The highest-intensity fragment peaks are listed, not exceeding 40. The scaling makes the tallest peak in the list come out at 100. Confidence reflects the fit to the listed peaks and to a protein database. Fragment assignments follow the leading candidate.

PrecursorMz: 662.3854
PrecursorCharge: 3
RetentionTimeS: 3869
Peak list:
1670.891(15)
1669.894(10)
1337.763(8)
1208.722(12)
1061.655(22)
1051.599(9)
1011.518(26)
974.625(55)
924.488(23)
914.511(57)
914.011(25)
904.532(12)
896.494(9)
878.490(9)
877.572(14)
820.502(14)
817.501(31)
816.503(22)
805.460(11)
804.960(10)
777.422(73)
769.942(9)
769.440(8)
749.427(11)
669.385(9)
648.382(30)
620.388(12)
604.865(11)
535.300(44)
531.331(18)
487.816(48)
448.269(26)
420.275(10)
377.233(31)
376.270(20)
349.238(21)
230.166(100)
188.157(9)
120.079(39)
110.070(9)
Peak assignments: [(120.08, "F immonium"), (230.17, "tag ion"), (349.24, "a1"), (376.27, "y1"), (377.23, "b1"), (420.28, "a2"), (448.27, "b2"), (487.82, "y5^2+"), (531.33, "y6^2+"), (535.30, "b3"), (604.87, "y7^2+"), (620.39, "a4"), (648.38, "b4"), (669.39, "y8^2+"), (749.43, "a5"), (769.44, "y10^2+"), (769.94, "y10^2+ 13C"), (777.42, "b5"), (804.96, "y11^2+"), (805.46, "y11^2+ 13C"), (877.57, "y4"), (896.49, "a6"), (924.49, "b6"), (974.63, "y5"), (1011.52, "b7"), (1061.66, "y6"), (1208.72, "y7"), (1337.76, "y8")]
Likeliest peptide: [TMT6plex]-FASLEFSPGSK[TMT6plex]K[TMT6plex]
Certainty: 99%
Mods: a TMT 6/10/11-plex tag on the N-terminus, a TMT 6/10/11-plex tag on K11 and a TMT 6/10/11-plex tag on K12
Formula: C84[13C]12H152N17[15N]3O24
Calculated monoisotopic mass: 1984.1602 Da
Precursor error: -13.0 ppm
Matched intensity: 76%
Bond coverage: 9 of 11
From protein: ER membrane protein complex subunit 1 (Emc1, Q8C7X2)
Observed mass: 1984.134 Da

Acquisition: Source species: Mus musculus. Sample conditions: run type: fraction series; material: striatum; mixed conditions: vehicle + L-dopa and sitagliptin + L-dopa; fraction: fraction 01. The enzyme used for digestion was trypsin. MS instrument: Orbitrap Exploris 240 | fragmentation: HCD.